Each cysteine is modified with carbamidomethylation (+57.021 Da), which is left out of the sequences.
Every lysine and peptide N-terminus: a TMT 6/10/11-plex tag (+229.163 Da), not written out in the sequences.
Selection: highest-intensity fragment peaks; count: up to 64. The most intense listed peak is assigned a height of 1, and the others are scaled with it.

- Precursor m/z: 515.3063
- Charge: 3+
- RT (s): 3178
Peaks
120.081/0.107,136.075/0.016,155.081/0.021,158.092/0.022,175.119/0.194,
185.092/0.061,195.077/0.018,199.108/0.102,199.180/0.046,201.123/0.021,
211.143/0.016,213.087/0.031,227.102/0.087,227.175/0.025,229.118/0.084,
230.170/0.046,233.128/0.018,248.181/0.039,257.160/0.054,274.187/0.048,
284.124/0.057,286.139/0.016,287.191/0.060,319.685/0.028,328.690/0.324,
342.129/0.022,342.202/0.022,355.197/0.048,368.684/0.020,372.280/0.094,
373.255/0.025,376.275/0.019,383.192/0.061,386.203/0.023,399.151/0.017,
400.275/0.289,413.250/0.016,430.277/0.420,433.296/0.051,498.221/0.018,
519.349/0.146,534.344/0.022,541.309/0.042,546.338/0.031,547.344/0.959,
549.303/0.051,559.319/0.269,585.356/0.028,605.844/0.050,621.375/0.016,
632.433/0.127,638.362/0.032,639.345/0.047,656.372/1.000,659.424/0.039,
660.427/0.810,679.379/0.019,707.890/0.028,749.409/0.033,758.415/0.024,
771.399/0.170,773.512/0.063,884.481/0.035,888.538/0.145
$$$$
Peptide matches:
#1 GLFLIDPEGVVR (99%)
Mods: only the fixed ones | Chemical formula: C69[13C]4H119N16[15N]O19 | Mass error: -0.1 ppm | Bonds covered: 11 of 11 | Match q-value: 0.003 | Neutral mass: 1542.897 Da
Fragment assignments: 175.119 y(1), 274.187 y(2), 373.255 y(3), 430.277 y(4), 559.319 y(5), 656.372 y(6), 328.690 y(6) 2+, 771.399 y(7), 386.203 y(7) 2+, 884.481 y(8), 287.191 b(1), 400.275 b(2), 547.344 b(3), 660.427 b(4), 773.512 b(5), 888.538 b(6), 158.092 y(1)-NH3, 257.160 y(2)-NH3, 413.250 y(4)-NH3, 541.309 y(5)-H2O, 638.362 y(6)-H2O, 639.345 y(6)-NH3, 319.685 y(6)-H2O 2+, 372.280 a(2), 519.349 a(3), 632.433 a(4), 185.092 DP-CO internal, 199.108 PE-CO internal, 199.180 LI-CO internal, 201.123 ID-CO internal, 213.087 DP internal, 227.102 PE internal, 227.175 LI internal, 229.118 ID internal, 284.124 PEG internal, 286.139 EGV internal, 342.129 DPE internal, 342.202 LID internal, 383.192 PEGV internal, 399.151 DPEG internal, 120.081 imm(F), 230.170 intact tag

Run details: The specimen is from Eriocheir sinensis. Proteome profiling of the androgenic gland of the Chinese mitten crab, part of a genome project that combined multiple omics to study sexual development. Androgenic gland samples from three crabs were analysed with no experimental groups. Conditions of this sample: material: androgenic gland. Digested with trypsin. Instrument used: Q Exactive HF. Fragmentation used: HCD.